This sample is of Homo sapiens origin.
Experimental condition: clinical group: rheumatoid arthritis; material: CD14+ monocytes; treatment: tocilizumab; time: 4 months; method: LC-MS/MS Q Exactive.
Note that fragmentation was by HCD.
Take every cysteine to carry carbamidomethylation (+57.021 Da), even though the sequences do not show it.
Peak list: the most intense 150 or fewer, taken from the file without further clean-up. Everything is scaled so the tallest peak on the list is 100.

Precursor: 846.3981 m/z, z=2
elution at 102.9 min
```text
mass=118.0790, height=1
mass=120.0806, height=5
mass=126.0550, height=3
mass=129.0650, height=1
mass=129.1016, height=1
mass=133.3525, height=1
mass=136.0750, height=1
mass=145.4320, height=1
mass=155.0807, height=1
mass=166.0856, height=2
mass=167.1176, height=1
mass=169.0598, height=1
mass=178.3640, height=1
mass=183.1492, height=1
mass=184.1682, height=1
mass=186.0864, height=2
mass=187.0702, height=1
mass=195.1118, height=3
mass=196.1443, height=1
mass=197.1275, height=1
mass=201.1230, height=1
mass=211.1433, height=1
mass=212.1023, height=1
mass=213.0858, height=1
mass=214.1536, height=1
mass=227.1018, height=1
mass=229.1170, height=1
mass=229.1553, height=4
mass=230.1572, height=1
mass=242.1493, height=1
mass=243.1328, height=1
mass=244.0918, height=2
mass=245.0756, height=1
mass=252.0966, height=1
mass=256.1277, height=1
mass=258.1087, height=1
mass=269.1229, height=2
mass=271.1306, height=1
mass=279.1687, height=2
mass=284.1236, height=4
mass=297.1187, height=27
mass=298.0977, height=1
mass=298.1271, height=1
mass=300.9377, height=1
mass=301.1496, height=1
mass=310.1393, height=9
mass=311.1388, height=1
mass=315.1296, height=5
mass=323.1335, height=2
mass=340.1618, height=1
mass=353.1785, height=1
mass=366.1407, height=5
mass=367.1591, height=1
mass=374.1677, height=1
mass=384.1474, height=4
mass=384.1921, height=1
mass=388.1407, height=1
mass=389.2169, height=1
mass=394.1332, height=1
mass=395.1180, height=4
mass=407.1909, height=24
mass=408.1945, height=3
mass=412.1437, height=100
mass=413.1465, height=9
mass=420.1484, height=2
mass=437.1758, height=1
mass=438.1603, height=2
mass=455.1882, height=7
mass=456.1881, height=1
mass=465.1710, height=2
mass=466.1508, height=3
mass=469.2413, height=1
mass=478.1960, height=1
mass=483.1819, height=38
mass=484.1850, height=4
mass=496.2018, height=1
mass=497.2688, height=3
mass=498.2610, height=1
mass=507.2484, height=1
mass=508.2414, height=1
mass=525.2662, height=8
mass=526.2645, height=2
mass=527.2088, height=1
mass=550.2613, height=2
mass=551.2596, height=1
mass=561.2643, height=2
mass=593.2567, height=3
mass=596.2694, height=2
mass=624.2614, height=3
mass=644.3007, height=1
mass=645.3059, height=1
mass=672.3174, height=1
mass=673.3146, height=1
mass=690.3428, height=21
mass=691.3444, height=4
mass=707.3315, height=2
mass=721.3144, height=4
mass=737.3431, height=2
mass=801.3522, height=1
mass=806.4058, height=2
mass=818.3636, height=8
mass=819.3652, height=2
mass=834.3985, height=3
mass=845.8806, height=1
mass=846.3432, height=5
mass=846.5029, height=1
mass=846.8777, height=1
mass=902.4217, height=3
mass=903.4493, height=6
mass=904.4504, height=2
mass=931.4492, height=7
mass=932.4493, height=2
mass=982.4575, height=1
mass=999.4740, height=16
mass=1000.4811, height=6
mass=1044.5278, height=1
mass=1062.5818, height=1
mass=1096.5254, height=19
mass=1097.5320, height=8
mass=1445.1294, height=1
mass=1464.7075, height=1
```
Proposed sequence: [-17.0265]-QGQDAIPPPDPGEQIF
Posterior probability: 99%
Cleavages seen: 10 of 15; Measured neutral mass: 1690.782 Da; Order not shown by the fragments: Q1-G2, P9-D10, P11-Q14
What each peak is: 412.1437 = b4; 483.1819 = b5; 297.1187 = b3; 407.1909 = int. PPPD; 690.3428 = y6; 1096.5254 = y10; 999.4740 = y9; 413.1465 = b4 13C; 310.1393 = int. PPD; 1097.5320 = y10 13C; 525.2662 = int. PGEQI; 455.1882 = a5; 1000.4811 = y9 13C; 315.1296 = int. QDA; 120.0806 = imm. F; 691.3444 = y6 13C; 484.1850 = b5 13C; 284.1236 = int. PGE; 395.1180 = b4-NH3; 384.1474 = a4; 408.1945 = int. PPPD 13C; 902.4217 = y8; 466.1508 = b5-NH3; 593.2567 = int. PPDPGE; 624.2614 = int. PDPGEQ; 195.1118 = int. PP; 244.0918 = int. QD; 465.1710 = b5-H2O; 186.0864 = int. GQ; 166.0856 = y1; 526.2645 = int. PGEQI 13C; 279.1687 = y2; 561.2643 = int. PPPDPG; 269.1229 = a3; 596.2694 = b6; 213.0858 = int. PD; 155.0807 = int. PG; 258.1087 = int. EQ; 394.1332 = b4-H2O; 456.1881 = a5 13C; 242.1493 = int. QI; 496.2018 = int. PDPGE; 214.1536 = int. QI-CO; 389.2169 = y3-H2O; 167.1176 = int. PP-CO; 169.0598 = b2; 183.1492 = int. IP-CO; 211.1433 = int. IP; 187.0702 = int. DA; 367.1591 = int. PDPG